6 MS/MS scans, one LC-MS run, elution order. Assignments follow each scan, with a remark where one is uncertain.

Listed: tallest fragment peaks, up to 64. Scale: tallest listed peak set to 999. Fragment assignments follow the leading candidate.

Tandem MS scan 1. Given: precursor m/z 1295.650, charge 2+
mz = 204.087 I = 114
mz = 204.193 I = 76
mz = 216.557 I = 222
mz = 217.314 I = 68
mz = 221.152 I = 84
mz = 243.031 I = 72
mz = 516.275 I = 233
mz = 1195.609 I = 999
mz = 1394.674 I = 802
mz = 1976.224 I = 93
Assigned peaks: {"1195.609": "b(10)"}
Best hit: HNEEANKKLMEALEPPLEEQQI
Estimated probability: 60%
Next best: something else (40%)

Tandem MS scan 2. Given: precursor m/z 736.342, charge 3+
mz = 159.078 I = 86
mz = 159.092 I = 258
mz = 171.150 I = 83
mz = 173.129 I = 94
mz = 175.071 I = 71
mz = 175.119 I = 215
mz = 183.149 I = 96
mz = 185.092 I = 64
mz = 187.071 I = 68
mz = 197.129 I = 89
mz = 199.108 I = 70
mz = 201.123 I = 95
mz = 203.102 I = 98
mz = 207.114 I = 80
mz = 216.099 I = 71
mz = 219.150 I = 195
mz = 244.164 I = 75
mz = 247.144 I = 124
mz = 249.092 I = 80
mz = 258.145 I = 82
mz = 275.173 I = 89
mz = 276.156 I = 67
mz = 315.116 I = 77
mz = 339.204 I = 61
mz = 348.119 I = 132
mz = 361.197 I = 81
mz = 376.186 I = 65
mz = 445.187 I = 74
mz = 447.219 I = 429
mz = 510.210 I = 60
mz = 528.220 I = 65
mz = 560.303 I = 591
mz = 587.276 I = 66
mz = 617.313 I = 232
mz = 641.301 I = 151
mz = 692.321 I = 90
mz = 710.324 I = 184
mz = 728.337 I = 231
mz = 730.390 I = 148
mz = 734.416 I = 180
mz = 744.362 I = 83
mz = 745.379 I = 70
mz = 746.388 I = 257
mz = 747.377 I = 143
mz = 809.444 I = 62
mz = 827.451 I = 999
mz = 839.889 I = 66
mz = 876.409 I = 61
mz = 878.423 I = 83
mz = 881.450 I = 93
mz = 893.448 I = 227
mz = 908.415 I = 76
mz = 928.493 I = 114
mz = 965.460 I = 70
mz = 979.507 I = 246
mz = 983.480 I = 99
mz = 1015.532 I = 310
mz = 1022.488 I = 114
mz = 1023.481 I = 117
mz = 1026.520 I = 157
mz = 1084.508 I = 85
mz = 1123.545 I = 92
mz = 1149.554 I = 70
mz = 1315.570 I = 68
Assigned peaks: {"827.451": "y(6)", "1015.532": "y(8)", "159.092": "imm W", "617.313": "y(4)", "175.119": "y(1)", "730.390": "y(5)", "348.119": "b(3)-18", "928.493": "y(7)", "361.197": "y(2)", "175.071": "a(2)", "339.204": "int PLQ"}
Best hit: DSYYM[+15.9949]TSSQLSTPLQQWR
Estimated probability: 90%
Formula: C96H143N25O33S; Share of listed intensity explained: 29%
Probable co-eluting peptide: EGFGHLSPTGTTEFWLGNEK [z=3] - b(2) 187.071, y(2) 276.156, y(4) 447.219, b(5) 528.220, y(5) 560.303, b(6) 641.301, b(7) 728.337, y(7) 893.448, y(8) 1022.488, b(11) 1084.508, y(9) 1123.545

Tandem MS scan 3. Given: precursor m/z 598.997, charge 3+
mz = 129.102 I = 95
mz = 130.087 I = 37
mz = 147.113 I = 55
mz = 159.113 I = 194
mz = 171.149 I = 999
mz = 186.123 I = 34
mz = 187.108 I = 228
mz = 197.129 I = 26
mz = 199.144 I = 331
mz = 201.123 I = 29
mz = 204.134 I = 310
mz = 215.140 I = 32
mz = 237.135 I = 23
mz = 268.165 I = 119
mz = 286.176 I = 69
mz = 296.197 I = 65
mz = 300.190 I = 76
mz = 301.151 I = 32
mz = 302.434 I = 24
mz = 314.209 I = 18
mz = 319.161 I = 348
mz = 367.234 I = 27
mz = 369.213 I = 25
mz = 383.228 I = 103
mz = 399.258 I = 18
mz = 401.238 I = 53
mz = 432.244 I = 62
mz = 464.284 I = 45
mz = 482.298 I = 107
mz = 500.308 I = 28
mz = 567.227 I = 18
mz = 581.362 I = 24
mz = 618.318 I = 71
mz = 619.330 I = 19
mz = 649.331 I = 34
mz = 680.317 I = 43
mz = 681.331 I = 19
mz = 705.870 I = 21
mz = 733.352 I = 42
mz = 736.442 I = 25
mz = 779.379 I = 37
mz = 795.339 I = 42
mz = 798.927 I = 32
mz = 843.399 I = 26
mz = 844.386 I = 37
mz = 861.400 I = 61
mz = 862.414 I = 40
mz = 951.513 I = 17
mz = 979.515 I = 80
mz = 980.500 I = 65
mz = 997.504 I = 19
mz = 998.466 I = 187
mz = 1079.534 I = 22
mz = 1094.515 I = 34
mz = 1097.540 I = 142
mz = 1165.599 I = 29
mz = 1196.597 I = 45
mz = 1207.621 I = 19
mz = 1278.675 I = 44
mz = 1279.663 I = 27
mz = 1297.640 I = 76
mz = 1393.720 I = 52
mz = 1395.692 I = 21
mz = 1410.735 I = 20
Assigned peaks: no assignments
Best hit: not identified

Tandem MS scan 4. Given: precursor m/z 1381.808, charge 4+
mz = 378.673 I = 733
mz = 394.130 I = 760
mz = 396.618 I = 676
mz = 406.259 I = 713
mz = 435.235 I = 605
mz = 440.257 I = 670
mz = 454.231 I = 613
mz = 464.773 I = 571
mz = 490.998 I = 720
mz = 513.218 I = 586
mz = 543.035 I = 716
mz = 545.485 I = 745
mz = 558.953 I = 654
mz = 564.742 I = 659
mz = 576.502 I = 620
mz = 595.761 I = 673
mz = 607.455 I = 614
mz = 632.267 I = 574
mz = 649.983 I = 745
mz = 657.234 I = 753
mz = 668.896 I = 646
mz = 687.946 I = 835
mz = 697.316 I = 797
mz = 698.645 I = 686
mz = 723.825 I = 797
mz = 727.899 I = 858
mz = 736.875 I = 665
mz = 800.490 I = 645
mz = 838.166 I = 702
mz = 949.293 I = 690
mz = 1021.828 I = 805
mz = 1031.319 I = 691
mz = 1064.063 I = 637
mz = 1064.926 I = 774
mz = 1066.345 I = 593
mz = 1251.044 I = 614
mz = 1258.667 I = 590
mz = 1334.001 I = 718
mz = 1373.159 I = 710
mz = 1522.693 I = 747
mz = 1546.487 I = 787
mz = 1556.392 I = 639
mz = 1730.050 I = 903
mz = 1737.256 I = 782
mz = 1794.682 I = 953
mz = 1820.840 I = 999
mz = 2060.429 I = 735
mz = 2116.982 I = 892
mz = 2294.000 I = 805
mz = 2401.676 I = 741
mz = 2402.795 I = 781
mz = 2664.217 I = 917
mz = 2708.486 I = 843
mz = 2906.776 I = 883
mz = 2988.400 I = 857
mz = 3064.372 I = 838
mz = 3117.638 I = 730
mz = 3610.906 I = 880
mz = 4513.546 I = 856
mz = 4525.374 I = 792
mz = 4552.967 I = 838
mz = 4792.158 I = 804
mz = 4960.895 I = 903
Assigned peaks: no assignments
Best hit: no peptide assigned

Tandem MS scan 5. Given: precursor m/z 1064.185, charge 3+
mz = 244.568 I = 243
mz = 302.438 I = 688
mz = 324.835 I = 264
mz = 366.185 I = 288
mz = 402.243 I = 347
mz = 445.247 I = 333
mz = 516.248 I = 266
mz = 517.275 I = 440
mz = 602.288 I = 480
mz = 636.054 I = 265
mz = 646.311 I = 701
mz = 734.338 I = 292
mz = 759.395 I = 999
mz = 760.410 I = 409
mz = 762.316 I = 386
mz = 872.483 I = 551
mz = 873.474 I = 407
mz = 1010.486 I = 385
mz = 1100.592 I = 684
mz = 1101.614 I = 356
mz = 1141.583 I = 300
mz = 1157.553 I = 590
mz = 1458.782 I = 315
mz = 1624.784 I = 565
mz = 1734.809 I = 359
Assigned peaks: no assignments
Best hit: no confident match

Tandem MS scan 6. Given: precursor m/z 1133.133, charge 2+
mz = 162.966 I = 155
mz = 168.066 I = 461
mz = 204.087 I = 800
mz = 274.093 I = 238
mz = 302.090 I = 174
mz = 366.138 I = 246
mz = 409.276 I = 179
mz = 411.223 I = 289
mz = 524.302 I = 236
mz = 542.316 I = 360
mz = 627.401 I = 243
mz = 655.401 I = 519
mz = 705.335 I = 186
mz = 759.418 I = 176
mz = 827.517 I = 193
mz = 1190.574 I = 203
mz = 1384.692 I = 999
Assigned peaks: {"1384.692": "y(12)", "655.401": "b(6)", "542.316": "b(5)", "411.223": "b(4)-18", "524.302": "b(5)-18", "759.418": "y(6)"}
Best hit: DLSLLILLPEDINGLEQLEK
Estimated probability: 60%
Next best: something else (40%)

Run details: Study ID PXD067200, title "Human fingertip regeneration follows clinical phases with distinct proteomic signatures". The sample comes from Homo sapiens. The sample was digested using trypsin. Spectra were acquired on Q Exactive HF.